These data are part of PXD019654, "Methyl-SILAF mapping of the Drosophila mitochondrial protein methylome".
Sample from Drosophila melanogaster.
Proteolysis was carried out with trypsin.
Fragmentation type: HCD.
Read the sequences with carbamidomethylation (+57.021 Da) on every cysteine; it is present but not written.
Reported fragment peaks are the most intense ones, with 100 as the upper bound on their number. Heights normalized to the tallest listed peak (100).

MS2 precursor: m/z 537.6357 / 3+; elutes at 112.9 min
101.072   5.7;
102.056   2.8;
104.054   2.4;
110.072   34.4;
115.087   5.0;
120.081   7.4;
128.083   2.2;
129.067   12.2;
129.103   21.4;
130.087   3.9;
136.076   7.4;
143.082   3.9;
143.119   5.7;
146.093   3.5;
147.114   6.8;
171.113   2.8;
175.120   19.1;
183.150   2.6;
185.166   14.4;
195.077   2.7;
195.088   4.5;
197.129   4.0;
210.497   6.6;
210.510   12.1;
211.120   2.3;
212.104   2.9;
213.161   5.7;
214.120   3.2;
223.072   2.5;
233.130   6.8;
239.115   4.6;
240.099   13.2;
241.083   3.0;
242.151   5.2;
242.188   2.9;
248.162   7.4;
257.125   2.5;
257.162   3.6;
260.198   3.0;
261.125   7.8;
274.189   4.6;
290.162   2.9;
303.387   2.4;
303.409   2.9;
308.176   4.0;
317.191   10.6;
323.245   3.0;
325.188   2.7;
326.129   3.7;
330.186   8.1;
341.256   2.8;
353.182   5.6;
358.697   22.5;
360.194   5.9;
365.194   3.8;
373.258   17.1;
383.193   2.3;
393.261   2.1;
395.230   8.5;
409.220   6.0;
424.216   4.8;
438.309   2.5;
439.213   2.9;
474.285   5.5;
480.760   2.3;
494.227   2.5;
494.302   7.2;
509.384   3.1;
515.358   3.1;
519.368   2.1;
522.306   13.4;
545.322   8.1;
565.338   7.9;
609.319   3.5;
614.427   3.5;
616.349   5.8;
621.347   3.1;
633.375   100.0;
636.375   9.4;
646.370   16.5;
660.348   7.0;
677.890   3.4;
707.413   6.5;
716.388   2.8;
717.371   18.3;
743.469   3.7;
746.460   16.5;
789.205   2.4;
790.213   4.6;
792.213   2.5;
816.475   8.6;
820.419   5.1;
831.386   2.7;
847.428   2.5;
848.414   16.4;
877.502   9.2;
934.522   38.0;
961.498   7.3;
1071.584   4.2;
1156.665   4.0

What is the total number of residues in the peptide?
Residue count: 14.

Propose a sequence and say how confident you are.
QQLGIHGMLPYVVR
Certainty: 0.99

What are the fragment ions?
101.072 a1 | 104.054 imm. M | 110.072 imm. H | 136.076 imm. Y | 143.119 int LG-CO | 171.113 int LG | 175.120 y1 | 195.088 int HG | 233.130 int PY-CO | 239.115 b2-H2O | 240.099 b2-NH3 | 242.151 int QL | 257.125 b2 | 257.162 y2-NH3 | 261.125 int PY | 274.189 y2 | 308.176 int GIH | 317.191 y5++ | 326.129 int HGM | 330.186 b6-H2O++ | 353.182 b3-NH3 | 358.697 b7-H2O++ | 360.194 int PYV | 365.194 int GIHG | 373.258 y3 | 409.220 b4-H2O | 424.216 b8-H2O++ | 439.213 int IHGM | 480.760 b9-H2O++ | 522.306 b5-H2O | 616.349 y5-NH3 | 621.347 y11++ | 633.375 y5 | 660.348 b6-NH3 | 677.890 y12++ | 716.388 b7-H2O | 717.371 b7-NH3 | 746.460 y6 | 847.428 b8-H2O | 848.414 b8-NH3 | 877.502 y7 | 934.522 y8 | 961.498 b9-NH3 | 1071.584 y9
Probable second peptide in the scan: EEGLTALWR/2 at m/z 537.79, with 474.285 y3 | 545.322 y4 | 646.370 y5 | 816.475 y7